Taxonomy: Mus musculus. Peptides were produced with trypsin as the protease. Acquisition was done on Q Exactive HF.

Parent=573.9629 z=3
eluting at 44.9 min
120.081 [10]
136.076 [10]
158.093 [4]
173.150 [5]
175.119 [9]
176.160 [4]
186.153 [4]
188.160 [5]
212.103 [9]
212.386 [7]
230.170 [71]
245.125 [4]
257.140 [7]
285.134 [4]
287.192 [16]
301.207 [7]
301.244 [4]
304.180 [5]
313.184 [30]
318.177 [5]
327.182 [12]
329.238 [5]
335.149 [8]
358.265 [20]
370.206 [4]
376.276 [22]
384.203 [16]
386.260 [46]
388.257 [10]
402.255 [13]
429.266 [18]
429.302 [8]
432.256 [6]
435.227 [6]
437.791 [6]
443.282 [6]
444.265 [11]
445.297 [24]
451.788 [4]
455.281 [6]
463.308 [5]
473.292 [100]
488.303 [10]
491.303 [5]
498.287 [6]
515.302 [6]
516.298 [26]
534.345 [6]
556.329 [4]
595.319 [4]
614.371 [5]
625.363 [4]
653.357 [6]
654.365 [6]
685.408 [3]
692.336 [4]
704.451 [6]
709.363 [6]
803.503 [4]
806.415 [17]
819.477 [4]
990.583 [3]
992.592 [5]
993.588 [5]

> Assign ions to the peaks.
[(175.119, "y1+ +R"), (432.256, "y4+ +GLS"), (595.319, "y5+ +Y"), (709.363, "y6+ +N"), (806.415, "y7+ +P"), (301.207, "b1+ +(tmt)-A"), (429.266, "b2+ +Q"), (516.298, "b3+ +S"), (653.357, "b4+ +H"), (327.182, "b4++"), (384.203, "b5++ +N"), (158.093, "y1-NH3+"), (245.125, "y2-NH3+"), (692.336, "y6-NH3+"), (498.287, "b3-H2O+"), (318.177, "b4-H2O++"), (488.303, "a3+"), (625.363, "a4+"), (120.081, "imm. F"), (136.076, "imm. Y"), (230.170, "whole tag")]

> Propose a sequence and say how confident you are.
  (tmt)-AQSHNFPNYGLSR (confidence 99%)

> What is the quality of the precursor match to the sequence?
Referenced to the computed m/z of 573.9637, the error is -1.3 ppm.

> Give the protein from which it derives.
Haloacid dehalogenase-like hydrolase domain-containing protein 3 (Hdhd3, Q9CYW4), residues 55 to 67.

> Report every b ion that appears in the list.
b1, b2, b3, b4 and b5.

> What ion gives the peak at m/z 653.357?
m/z 653.357 is identified as b4+, representing the first 4 residues (AQSH), charge 1+.